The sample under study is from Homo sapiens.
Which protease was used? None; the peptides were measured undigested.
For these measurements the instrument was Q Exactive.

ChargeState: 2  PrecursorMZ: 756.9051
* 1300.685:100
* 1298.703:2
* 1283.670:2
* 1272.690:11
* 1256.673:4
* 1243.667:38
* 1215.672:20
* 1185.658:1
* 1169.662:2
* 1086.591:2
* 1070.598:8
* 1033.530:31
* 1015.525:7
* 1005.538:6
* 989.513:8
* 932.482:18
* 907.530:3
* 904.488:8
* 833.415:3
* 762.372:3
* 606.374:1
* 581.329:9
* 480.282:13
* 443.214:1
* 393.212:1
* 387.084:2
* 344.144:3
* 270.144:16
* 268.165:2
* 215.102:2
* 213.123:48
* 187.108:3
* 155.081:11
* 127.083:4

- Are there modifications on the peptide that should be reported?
  Modifications to report: none.

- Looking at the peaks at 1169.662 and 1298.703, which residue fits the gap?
  Delta = 129.041; match: glutamate (E) (residue mass 129.043).

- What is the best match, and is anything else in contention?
  DVEVYRAVTPLGPP (near certain)

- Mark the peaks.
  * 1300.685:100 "b12"
* 1298.703:2 "y12"
* 1283.670:2 "b12-NH3"
* 1272.690:11 "a12"
* 1256.673:4 "?"
* 1243.667:38 "b11"
* 1215.672:20 "a11"
* 1185.658:1 "?"
* 1169.662:2 "y11"
* 1086.591:2 "?"
* 1070.598:8 "y10"
* 1033.530:31 "b9"
* 1015.525:7 "b9-H2O"
* 1005.538:6 "a9"
* 989.513:8 "?"
* 932.482:18 "b8"
* 907.530:3 "y9"
* 904.488:8 "a8"
* 833.415:3 "b7"
* 762.372:3 "b6"
* 606.374:1 "?"
* 581.329:9 "y6"
* 480.282:13 "y5"
* 443.214:1 "b4"
* 393.212:1 "?"
* 387.084:2 "?"
* 344.144:3 "b3"
* 270.144:16 "y3"
* 268.165:2 "int(PLG)"
* 215.102:2 "b2"
* 213.123:48 "y2"
* 187.108:3 "a2"
* 155.081:11 "int(GP)"
* 127.083:4 "?"